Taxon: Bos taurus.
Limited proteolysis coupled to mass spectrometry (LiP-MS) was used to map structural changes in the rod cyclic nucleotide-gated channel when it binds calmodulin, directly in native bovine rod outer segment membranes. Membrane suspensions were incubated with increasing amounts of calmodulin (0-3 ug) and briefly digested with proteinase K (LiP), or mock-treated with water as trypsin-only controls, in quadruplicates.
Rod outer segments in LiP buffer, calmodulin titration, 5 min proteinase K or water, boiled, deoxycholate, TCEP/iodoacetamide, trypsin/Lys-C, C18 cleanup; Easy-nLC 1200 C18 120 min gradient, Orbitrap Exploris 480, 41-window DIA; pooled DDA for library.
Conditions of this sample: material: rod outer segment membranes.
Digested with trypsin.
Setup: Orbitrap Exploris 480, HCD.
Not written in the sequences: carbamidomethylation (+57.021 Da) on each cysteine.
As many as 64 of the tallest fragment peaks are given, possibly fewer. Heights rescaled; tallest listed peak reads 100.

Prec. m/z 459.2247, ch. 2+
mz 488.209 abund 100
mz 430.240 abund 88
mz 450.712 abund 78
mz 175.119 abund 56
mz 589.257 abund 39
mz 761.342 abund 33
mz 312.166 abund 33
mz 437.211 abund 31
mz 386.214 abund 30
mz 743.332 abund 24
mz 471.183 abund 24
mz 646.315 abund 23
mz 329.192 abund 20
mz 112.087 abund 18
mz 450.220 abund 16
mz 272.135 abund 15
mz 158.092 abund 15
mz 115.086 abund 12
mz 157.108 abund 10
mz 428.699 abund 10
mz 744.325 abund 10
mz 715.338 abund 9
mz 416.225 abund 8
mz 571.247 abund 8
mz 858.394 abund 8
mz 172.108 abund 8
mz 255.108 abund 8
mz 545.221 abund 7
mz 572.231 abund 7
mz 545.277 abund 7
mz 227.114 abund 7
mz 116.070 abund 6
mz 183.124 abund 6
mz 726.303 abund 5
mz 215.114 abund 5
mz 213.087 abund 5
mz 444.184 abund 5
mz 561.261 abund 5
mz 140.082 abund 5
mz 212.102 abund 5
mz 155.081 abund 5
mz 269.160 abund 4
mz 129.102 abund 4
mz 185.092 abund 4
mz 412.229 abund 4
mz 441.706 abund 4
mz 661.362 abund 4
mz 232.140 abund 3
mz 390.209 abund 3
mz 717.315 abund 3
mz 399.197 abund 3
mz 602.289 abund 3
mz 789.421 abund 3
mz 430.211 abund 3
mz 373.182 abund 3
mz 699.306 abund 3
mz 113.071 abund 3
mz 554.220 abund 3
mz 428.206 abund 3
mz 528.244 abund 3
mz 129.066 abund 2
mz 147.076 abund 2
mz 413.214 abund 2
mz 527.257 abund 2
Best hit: RDTDTPGR 0.99
Modified residues: none | Calculated mass: 916.4363 Da | Error: -1.5 ppm | Intensity explained: 75% | Bonds covered: 7 of 7 | Protein match: Peripherin-2 (PRPH2, P17810) | Residues: 142-149 | Measured neutral mass: 916.435 Da | Peptide ends: one end was not made by the enzyme | Order taken from the database: none
Assigned peaks:
112.087,imm R-NH3
155.081,internal PG
157.108,y1-H2O
158.092,y1-NH3
175.119,y1
215.114,y2-NH3
232.140,y2
255.108,b2-NH3
272.135,b2
312.166,y3-NH3
329.192,y3
373.182,b3
412.229,y4-H2O
413.214,y4-NH3
430.240,y4
450.220,precursor-H2O(2+)
450.712,precursor-NH3(2+)
471.183,b4-NH3
488.209,b4
527.257,y5-H2O
528.244,y5-NH3
561.261,a5
571.247,b5-H2O
572.231,b5-NH3
589.257,b5
646.315,y6
715.338,a7
726.303,b7-NH3
743.332,b7
761.342,y7